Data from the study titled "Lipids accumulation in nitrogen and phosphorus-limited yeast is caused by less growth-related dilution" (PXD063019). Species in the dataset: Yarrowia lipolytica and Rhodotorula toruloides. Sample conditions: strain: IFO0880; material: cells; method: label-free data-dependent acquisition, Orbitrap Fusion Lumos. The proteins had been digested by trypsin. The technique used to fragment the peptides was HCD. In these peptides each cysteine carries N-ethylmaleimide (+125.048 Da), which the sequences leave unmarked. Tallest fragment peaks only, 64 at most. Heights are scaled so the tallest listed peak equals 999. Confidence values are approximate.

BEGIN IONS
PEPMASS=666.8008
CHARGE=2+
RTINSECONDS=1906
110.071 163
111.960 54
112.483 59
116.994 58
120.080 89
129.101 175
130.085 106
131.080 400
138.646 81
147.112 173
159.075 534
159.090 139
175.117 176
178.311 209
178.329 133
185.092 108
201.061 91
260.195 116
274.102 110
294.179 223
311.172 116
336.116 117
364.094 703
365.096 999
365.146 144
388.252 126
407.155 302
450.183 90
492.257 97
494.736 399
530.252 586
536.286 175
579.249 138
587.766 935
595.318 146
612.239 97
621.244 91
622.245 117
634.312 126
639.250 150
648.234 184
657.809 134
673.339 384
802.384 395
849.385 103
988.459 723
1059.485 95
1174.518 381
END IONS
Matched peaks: y1 +K (147.11), y2 +F (294.18), y4 +NQ (536.29), y5 +H (673.34), y6 +E (802.38), y7 +W (988.46), y7^2 (494.74), y8 +A (1059.49), y8^2 (530.25), y9 +D (1174.52), y9^2 (587.77), b2 +SA (159.08), b3 +D (274.10), y1-H2O (129.10), y1-NH3 (130.09), y9-NH3^2 (579.25), a2 (131.08), imm(H) (110.07), imm(F) (120.08), imm(W) (159.09)
Shortlist:
  SADAWEHNQFK - 99%
Modifications: none; Formula: C59H81N17O19; Monoisotopic mass: 1331.5895 Da; Explained intensity: 56%; Bonds covered: 8 of 10; Neutral mass: 1331.587 Da; Stretches of unproven order: S1-A2, N8-Q9